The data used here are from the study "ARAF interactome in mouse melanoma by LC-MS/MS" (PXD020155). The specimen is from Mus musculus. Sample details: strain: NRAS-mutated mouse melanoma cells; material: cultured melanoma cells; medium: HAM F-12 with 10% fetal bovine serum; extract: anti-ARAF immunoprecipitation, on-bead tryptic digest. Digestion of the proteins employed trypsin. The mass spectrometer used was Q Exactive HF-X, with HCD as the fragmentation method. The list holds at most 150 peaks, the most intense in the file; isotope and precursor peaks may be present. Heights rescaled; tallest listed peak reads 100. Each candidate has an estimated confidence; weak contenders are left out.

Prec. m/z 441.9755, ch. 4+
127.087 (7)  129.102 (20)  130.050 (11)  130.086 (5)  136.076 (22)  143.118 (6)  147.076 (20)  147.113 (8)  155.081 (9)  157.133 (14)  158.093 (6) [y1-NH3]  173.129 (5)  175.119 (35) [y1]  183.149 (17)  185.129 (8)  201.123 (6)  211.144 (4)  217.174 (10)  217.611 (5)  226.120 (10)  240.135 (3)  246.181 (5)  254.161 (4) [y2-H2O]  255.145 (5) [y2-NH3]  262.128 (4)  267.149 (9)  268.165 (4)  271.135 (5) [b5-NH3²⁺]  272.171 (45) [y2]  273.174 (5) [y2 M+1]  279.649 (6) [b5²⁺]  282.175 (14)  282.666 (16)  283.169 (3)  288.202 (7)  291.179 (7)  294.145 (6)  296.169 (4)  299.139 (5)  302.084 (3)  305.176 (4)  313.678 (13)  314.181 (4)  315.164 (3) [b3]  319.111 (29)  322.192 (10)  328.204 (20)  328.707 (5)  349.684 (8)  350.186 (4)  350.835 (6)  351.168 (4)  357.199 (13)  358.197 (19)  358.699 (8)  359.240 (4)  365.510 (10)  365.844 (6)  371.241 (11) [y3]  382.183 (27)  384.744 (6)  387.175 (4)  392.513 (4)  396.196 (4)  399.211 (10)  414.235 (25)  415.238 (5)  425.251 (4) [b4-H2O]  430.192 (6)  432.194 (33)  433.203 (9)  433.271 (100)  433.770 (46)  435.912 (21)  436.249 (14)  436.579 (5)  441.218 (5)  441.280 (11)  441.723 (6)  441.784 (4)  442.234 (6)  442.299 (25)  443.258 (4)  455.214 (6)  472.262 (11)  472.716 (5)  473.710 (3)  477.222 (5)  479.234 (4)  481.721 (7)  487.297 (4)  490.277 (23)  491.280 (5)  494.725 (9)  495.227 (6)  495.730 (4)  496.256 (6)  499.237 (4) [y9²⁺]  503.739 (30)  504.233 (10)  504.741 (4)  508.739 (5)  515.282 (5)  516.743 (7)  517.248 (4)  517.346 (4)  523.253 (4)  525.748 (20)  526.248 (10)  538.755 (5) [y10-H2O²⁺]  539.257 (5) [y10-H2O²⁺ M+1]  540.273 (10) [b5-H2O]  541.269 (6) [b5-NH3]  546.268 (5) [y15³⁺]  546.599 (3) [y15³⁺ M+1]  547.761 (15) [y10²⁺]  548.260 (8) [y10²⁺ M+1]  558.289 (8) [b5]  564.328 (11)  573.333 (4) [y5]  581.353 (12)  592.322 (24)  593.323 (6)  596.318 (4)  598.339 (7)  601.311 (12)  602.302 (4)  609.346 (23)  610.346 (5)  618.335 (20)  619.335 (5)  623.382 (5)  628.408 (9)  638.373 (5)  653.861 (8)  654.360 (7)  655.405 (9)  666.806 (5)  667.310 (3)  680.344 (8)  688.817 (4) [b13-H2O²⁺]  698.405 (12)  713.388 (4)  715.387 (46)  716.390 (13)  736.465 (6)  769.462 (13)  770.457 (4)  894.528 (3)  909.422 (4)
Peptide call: KGEKDIPGLTDTTVPR, carrying a calcium ion in place of two protons (+37.947 Da) at an undetermined site [low]
Precursor neutral mass: 1763.873 Da